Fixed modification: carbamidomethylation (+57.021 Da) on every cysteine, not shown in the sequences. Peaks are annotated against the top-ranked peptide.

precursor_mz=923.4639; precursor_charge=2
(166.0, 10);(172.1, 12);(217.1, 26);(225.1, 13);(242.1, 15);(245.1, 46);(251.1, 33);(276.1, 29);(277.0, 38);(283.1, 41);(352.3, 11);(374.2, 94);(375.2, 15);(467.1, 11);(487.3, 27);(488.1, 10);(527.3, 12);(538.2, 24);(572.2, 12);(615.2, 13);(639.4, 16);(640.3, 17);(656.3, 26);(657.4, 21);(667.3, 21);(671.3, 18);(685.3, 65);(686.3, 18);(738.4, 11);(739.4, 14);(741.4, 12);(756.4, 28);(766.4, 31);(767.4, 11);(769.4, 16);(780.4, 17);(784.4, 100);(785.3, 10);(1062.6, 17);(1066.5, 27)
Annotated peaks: 166.0 y1 +F, 780.4 y6, 1062.6 y9 +PGQ, 251.1 b2 +LH, 352.3 b3 +T, 467.1 b4 +D, 538.2 b5 +A, 685.3 b6 +F, 784.4 b7 +V, 1066.5 b10 +PGQ, 276.1 y2-H2O, 667.3 b6-H2O, 766.4 b7-H2O, 756.4 a7, 686.3 b6 13C, 767.4 b7-H2O 13C, 785.3 b7 13C
Proposed peptide: LHTDAFVPGQPFELQF
Estimated probability: 99%
Other possibilities: none
Mods: none | Formula: C88H124N20O24 | Intensity explained: 47% | Backbone bonds with an ion: 8 of 15 | Measured neutral mass: 1844.913 Da | Residues the ladder does not order: L1-H2, P8-Q10, P11-Q15

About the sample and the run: Digestion of the proteins employed trypsin. MS2 fragmentation method: HCD. Fragment m/z values are accurate only to about 0.5.